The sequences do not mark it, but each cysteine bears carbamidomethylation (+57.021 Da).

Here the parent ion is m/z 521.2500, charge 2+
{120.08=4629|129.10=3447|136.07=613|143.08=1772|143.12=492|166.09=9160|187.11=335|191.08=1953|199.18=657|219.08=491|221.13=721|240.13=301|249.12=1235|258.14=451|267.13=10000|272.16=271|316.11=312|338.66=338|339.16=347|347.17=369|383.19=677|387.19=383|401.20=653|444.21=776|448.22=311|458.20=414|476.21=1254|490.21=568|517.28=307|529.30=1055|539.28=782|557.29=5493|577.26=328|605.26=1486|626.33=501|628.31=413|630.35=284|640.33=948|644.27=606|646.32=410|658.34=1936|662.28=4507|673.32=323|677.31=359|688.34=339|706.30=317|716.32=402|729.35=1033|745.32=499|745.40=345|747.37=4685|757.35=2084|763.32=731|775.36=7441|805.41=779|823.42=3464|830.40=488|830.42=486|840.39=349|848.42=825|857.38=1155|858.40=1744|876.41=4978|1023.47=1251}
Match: SMKEEGITF [secure, 99%]
Modifications: none; Mass error: +0.6 ppm; Explained intensity: 69%; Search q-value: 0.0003; Protein match: Signal transducing adapter molecule 2 (STAM2, O75886); Position in protein: 135-143; Precursor neutral mass: 1040.485 Da; Order not fixed by the main ion series: S1-M2
Peak assignments:
166.09 y1
267.13 y2
823.42 y7
219.08 b2
347.17 b3
476.21 b4
605.26 b5
662.28 b6
775.36 b7
876.41 b8
249.12 y2-H2O
677.31 y6-H2O
805.41 y7-H2O
458.20 b4-H2O
644.27 b6-H2O
757.35 b7-H2O
858.40 b8-H2O
191.08 a2
448.22 a4
577.26 a5
747.37 a7
848.42 a8
240.13 int(KE-H2O)
258.14 int(KE)
272.16 int(GIT)
316.11 int(EEG)
387.19 int(KEE)
401.20 int(EGIT)
444.21 int(KEEG)
120.08 F immonium

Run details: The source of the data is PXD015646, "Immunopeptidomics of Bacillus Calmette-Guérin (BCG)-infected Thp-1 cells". The sample: organism: Homo sapiens infected with Mycobacterium bovis BCG; strain: THP-1; material: macrophage-like cells (PMA-differentiated); treatment: infection with BCG-GFP; extract: HLA class I-bound peptides (W6/32 immunoprecipitation); fraction: pooled odd HPLC fractions. These are peptides measured without any protease digest. Mass spectrometer: Orbitrap Fusion Lumos.